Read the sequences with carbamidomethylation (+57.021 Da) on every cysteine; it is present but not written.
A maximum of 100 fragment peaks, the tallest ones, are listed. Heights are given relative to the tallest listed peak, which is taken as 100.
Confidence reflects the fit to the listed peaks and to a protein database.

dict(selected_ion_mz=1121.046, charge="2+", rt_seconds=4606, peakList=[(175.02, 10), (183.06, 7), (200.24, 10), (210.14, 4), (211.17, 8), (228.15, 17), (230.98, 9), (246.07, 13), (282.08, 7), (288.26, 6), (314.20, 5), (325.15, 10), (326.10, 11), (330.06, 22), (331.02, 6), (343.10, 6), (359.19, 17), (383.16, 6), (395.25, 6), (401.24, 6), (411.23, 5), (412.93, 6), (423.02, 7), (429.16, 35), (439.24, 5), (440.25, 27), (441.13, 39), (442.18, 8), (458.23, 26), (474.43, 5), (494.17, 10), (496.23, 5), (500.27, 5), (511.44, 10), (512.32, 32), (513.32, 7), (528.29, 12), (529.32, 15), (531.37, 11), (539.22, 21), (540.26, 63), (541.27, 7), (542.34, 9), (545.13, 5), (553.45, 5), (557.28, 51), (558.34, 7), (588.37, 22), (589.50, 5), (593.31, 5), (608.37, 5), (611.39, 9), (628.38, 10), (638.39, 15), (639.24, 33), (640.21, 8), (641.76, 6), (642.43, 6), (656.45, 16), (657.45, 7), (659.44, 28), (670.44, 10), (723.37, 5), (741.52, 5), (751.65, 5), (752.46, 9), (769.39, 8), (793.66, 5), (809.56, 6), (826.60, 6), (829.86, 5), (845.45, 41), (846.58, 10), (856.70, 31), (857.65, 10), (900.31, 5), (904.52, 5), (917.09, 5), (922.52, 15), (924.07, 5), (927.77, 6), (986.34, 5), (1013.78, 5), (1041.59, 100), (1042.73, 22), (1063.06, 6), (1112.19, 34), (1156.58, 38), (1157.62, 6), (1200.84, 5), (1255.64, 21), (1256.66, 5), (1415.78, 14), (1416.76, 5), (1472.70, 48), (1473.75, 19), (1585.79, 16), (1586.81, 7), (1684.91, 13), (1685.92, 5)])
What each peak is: y1 (175.02) | a2 (200.24) | b2-H2O (210.14) | b2-NH3 (211.17) | b2 (228.15) | y2 (246.07) | b3-H2O (325.15) | b3-NH3 (326.10) | b3 (343.10) | y3 (359.19) | b4-H2O (440.25) | b4-NH3 (441.13) | b4-NH3 isotope (442.18) | b4 (458.23) | y4 (474.43) | y11-H2O++ (512.32) | a5 (529.32) | y5 (531.37) | b5-H2O (539.22) | b5-NH3 (540.26) | b5-NH3 isotope (541.27) | b5 (557.28) | b5 isotope (558.34) | y6 (588.37) | y6 isotope (589.50) | a6 or y13++ (628.38) | b6-H2O (638.39) | b6-NH3 (639.24) | b6-NH3 isotope (640.21) | y7-NH3 (642.43) | b6 (656.45) | b6 isotope (657.45) | y7 (659.44) | a7 (741.52) | b7-NH3 (752.46) | b7 (769.39) | b8-NH3 (809.56) | b8 (826.60) | y9 (845.45) | y9 isotope (846.58) | b9 (986.34) | y11 (1041.59) | y11 isotope (1042.73) | precursor-H2O++ (1112.19) | y12 (1156.58) | y12 isotope (1157.62) | y13 (1255.64) | y13 isotope (1256.66) | y14 (1415.78) | y14 isotope (1416.76) | y15 (1472.70) | y15 isotope (1473.75) | y16 (1585.79) | y16 isotope (1586.81) | y17 (1684.91) | y17 isotope (1685.92)
Putative IDs:
1. QVDDVVLGCVDPVGEAGGDIAR (confidence 0.99)
Formula: C93H153N27O35S; Calculated monoisotopic mass: 2240.0743 Da; Bond coverage: 18 of 21; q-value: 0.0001; Neutral mass: 2240.077 Da; Residues whose order the peaks leave open: Q1-V2, P12-V13, G14-E15

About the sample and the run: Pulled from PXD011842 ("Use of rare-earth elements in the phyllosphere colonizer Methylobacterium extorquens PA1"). The sample was prepared from Methylorubrum extorquens PA1. The sample: strain: PA1; material: bacterial cells. The digesting enzyme was trypsin. Fragmentation: HCD; instrument: Orbitrap Fusion. Expect fragment mass errors of up to 0.5 m/z.